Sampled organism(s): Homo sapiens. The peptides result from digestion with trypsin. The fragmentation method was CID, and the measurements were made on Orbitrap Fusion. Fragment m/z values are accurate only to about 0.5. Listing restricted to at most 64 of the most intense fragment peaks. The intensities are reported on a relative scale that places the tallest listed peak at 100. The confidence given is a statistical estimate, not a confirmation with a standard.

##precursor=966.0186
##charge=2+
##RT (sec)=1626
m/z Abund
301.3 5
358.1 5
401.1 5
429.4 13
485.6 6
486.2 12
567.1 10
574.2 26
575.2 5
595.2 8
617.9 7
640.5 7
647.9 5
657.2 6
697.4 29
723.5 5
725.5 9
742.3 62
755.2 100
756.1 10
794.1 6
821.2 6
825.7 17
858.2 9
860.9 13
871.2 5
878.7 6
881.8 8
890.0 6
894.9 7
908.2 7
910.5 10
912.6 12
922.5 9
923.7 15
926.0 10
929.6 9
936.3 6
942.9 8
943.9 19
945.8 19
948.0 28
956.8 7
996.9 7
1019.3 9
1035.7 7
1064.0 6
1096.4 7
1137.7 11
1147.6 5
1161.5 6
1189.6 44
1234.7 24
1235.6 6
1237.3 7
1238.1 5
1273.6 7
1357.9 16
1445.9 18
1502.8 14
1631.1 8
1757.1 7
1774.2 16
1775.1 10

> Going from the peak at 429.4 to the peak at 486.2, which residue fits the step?
That is a gap of 56.8, so it matches glycine (G) (residue mass 57.0).

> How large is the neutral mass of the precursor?
The m/z less the proton mass (1.00728), all multiplied by 2, is 1930.023 Da.

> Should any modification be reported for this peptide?
Yes, specifically a TMT 6/10/11-plex tag on the N-terminus and acetylation on K11.

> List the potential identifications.
* (+229.16)-AGAGPGGPPQK(+42.01)PAPSSQR (99%)

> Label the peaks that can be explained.
b1+ at 301.3, b3+ at 429.4, b4+ at 486.2, y5+ at 574.2, y5+ 13C at 575.2, y11++ at 617.9, b6+ at 640.5, b7+ at 697.4, y14++ at 723.5, y7-NH3+ at 725.5, y7+ at 742.3, y8+ at 912.6, y10+ at 1137.7, b11+ at 1189.6, y11+ at 1234.7, y11+ 13C at 1235.6, y12-H2O+ at 1273.6, b13+ at 1357.9, y14+ at 1445.9, y15+ at 1502.8, y17+ at 1631.1, b17+ at 1757.1

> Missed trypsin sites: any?
No missed cleavages.

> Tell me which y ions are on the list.
y5, y7, y8, y10, y11, y14, y15 and y17.